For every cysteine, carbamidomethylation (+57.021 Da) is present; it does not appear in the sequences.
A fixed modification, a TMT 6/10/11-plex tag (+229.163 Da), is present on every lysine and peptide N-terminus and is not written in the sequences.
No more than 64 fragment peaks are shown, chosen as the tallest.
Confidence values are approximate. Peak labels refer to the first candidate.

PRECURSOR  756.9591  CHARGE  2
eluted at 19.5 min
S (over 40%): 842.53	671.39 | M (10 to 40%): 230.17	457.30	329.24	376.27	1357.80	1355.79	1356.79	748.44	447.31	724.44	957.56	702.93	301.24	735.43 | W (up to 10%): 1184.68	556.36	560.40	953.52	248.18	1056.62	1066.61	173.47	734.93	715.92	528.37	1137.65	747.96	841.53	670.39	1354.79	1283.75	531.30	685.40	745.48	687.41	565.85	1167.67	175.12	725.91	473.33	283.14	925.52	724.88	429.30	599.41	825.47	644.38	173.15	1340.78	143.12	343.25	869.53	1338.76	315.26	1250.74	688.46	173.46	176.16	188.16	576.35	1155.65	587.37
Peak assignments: 230.17 (tag ion), 283.14 (int. PGQ), 301.24 (a1+), 329.24 (b1+), 376.27 (y1+), 429.30 (a2+), 447.31 (y2+), 457.30 (b2+), 528.37 (a3+), 556.36 (b3+), 560.40 (y3+), 671.39 (b4+), 688.46 (y4+), 745.48 (y5+), 747.96 (parent-H2O++), 748.44 (parent-NH3++), 842.53 (y6+), 925.52 (a7+), 953.52 (b7+), 957.56 (y7+), 1056.62 (y8+), 1066.61 (b8+), 1137.65 (b9+), 1184.68 (y9+)
Peptide call: VQVDPGQLAK
Est. probability: 99%
Modified residues: only the fixed ones
Theoretical neutral mass: 1511.9077 Da
Bonds covered: 9 of 9
Protein: Ribosomal protein L19 (CTHT_0047080, G0S9T3)
Location: 711-720
Species: Chaetomium thermophilum
Order taken from the database: none

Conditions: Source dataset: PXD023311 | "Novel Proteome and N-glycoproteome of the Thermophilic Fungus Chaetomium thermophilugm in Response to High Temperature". Biological source: Thermochaetoides thermophila. Conditions of this sample: strain: CGMCC 3.17990; material: mycelium; medium: CCM medium; time: 3 days growth; temperature: 30, 50 and 55 °C mixed in one TMT set; fraction: 8. Proteins were subjected to digestion with trypsin. Instrument and fragmentation method: Q Exactive Plus, HCD.